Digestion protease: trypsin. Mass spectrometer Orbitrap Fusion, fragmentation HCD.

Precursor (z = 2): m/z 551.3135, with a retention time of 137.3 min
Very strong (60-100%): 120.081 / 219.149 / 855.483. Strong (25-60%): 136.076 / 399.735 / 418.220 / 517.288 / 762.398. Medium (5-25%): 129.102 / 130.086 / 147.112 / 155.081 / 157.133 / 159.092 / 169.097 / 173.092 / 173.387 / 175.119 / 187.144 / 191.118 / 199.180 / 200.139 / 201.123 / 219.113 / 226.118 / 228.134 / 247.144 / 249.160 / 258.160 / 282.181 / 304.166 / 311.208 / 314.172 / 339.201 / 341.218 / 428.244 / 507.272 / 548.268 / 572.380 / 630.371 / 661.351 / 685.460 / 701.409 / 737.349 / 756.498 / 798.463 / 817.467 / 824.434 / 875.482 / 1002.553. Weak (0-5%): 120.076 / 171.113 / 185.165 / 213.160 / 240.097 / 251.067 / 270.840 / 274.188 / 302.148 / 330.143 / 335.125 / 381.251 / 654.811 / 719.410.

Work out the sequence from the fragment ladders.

Precursor m/z 551.3135, charge 2+, neutral mass 1100.612 Da.

Take water plus a proton (19.018) as the start and read the y series from the C-terminus:
y1 175.119: +156.101 = R
y3 418.220: +243.101 = maybe D + Q, or E + N, or G + W; order not shown
y4 517.288: +99.068 = V
y5 630.371: +113.083 = L/I
y6 701.409: +71.038 = A
y7 798.463: +97.054 = P
y8 855.483: +57.020 = G
y9 1002.553: +147.070 = F
From the last y ion to the whole peptide (MH+): 99.07 = V

b ladder, starting at 1.007 for a proton, read from the N-terminus:
b2 247.144: +246.137 = maybe F + V; order not shown
b3 304.166: +57.022 = G

What the steps support is VFGPALV<gap 243.101>R; they leave the rest open. L is written for L/I.

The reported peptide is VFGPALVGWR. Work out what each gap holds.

The gap of 243.101 is GW, calculated 243.101.
Total: 1100.613 Da calculated, 1100.612 Da from the precursor.

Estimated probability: 0.99
Peak labels: Imm-F 120.08, internal GP 155.08, Imm-W 159.09, internal PA 169.10, y1 175.12, internal LV-CO 185.17, internal LV 213.16, a2 219.15, internal GPA 226.12, b2 247.14, internal PAL 282.18, internal FGP 302.15, b3 304.17, internal GPAL 339.20, internal ALVG 341.22, internal PALV 381.25, y7++ 399.74, y3 418.22, y8++ 428.24, y4 517.29, y5 630.37, y6 701.41, y7 798.46, y8 855.48, y9 1002.55